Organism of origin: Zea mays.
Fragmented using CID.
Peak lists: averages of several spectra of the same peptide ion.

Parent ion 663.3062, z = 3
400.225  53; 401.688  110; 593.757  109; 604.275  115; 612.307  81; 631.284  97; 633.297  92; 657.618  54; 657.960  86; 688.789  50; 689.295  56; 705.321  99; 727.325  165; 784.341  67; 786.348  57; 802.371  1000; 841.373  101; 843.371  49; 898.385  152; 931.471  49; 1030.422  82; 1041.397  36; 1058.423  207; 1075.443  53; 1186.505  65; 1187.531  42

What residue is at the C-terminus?
It is arginine (R).

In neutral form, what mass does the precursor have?
Computed: 1986.897 Da. Method: (m/z − 1.00728) × 3.

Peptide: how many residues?
The peptide has 18 residues.

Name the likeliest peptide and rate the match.
AATRPDDGGGC[Carbamidomethyl]KPTWNER, very strong

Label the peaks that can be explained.
400.225 → b(4)
401.688 → y(6)(2+)
593.757 → b(12)(2+)
604.275 → y(4)
612.307 → b(6)
631.284 → y(11)(2+)
657.618 → precursor-NH3(3+)
657.960 → precursor-NH3(3+) M+1
688.789 → y(12)(2+)
689.295 → y(12)(2+) M+1
705.321 → y(5)
727.325 → b(7)
784.341 → b(8)
802.371 → y(6)
841.373 → b(9)
898.385 → b(10)
1030.422 → a(11)
1041.397 → b(11)-NH3
1058.423 → b(11)
1186.505 → b(12)

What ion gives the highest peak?
That peak, m/z 802.371, is y(6): the last 6 residues (PTWNER), charge 1+.

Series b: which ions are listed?
b4, b6, b7, b8, b9, b10, b11 and b12.

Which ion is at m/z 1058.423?
m/z 1058.423 is b(11): the first 11 residues (AATRPDDGGGC), charge 1+.